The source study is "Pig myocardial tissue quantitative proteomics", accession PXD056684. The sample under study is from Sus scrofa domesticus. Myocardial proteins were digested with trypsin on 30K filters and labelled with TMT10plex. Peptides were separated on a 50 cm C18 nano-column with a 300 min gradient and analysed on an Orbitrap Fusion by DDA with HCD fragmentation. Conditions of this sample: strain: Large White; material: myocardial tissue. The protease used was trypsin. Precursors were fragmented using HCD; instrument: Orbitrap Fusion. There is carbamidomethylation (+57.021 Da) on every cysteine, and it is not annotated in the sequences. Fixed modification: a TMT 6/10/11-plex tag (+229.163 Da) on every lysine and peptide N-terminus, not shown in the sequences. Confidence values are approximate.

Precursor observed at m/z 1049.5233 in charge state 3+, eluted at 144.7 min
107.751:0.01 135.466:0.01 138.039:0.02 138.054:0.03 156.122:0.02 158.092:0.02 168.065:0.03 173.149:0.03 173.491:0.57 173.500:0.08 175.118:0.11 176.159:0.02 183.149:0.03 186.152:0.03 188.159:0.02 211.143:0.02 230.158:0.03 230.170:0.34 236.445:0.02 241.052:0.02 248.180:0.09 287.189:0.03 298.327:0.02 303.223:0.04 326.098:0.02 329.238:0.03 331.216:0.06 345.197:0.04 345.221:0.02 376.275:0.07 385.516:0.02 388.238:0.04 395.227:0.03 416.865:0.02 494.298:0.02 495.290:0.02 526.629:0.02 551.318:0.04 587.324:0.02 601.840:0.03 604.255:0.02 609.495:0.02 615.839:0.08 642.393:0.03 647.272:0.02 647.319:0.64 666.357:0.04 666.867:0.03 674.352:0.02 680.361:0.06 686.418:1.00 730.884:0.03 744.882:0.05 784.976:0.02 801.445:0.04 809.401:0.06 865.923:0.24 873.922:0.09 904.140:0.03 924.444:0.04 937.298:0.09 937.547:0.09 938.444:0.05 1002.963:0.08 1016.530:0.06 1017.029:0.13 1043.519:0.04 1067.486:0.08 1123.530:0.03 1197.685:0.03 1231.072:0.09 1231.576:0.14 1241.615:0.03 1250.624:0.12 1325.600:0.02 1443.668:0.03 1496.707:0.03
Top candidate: TGSGDPKEEEEEEEELVDPLTTVR
Confidence: 99%
Runners-up: none in contention
PTMs: only the fixed ones; Precursor error: -2.4 ppm; Matched intensity: 57%; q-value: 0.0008; From protein: Ubiquinol-cytochrome c reductase hinge protein (UQCRH, A0A4X1WAN4); Species: Sus scrofa; Neutral mass: 3145.548 Da; Specificity: one end was not made by the enzyme; Order taken from the database: S3-D5, P6-K7, L16-V17, P19-V23
Annotation: 686.418 y6 | 647.319 b5 | 230.170 cleaved tag | 1231.576 b18++ iso1 | 1250.624 y19++ | 175.118 y1 | 873.922 b12++ | 1231.072 b18++ | 1002.963 b14++ | 1067.486 b15++ | 615.839 b8++ | 331.216 b1 | 680.361 b9++ | 809.401 b11++ | 744.882 b10++ | 938.444 b13++ | 801.445 y7 | 551.318 b7++ | 388.238 b2 | 303.223 a1 | 1043.519 prec-H2O+++ | 1241.615 y19-H2O++ | 183.149 int. PL-CO | 211.143 int. PL | 158.092 y1-NH3